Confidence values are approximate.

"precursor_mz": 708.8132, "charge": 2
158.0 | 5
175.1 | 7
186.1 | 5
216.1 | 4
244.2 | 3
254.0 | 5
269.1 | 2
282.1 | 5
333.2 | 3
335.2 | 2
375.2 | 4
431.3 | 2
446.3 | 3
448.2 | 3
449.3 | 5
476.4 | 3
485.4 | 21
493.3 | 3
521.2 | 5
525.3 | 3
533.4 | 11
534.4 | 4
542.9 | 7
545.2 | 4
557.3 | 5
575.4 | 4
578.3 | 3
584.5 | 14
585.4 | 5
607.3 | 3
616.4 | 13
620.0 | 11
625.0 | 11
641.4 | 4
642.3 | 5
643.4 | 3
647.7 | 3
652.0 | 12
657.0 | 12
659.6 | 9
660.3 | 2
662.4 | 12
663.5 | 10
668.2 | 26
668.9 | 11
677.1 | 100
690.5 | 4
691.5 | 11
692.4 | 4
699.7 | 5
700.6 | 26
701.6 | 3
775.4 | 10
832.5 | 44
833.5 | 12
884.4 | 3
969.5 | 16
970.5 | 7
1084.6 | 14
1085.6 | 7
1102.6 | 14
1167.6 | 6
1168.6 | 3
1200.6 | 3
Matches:
* NAM[Oxidation]DHGLESAAER (98%)
PTMs: oxidation on M3; Mass error: +1.3 ppm; Matched intensity: 38%; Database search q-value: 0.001; Observed mass: 1415.612 Da
Fragment annotation: 175.1 [y1]; 375.2 [y3]; 446.3 [y4]; 533.4 [y5]; 662.4 [y6]; 775.4 [y7]; 832.5 [y8]; 969.5 [y9]; 485.4 [y9++]; 1084.6 [y10]; 542.9 [y10++]; 616.4 [y11++]; 652.0 [y12++]; 186.1 [b2]; 333.2 [b3]; 448.2 [b4]; 642.3 [b6]; 884.4 [b8]; 431.3 [b4-NH3]; 557.3 [a5]; 534.4 [y5 isotope]; 833.5 [y8 isotope]; 970.5 [y9 isotope]

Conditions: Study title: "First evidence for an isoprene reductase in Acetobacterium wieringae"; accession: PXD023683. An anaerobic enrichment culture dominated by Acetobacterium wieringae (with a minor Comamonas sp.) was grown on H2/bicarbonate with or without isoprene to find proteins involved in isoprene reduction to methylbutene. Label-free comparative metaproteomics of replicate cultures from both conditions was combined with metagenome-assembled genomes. Recorded for this sample: organism: enrichment culture (Acetobacterium wieringae and Comamonas sp.); material: cells; medium: H2/bicarbonate minimal medium; treatment: no isoprene; time: 10 days. Peptides were produced with trypsin as the protease. Instrument: Orbitrap Fusion Lumos (fragmentation by HCD). Low-resolution MS/MS; allow 0.5 m/z on fragment masses.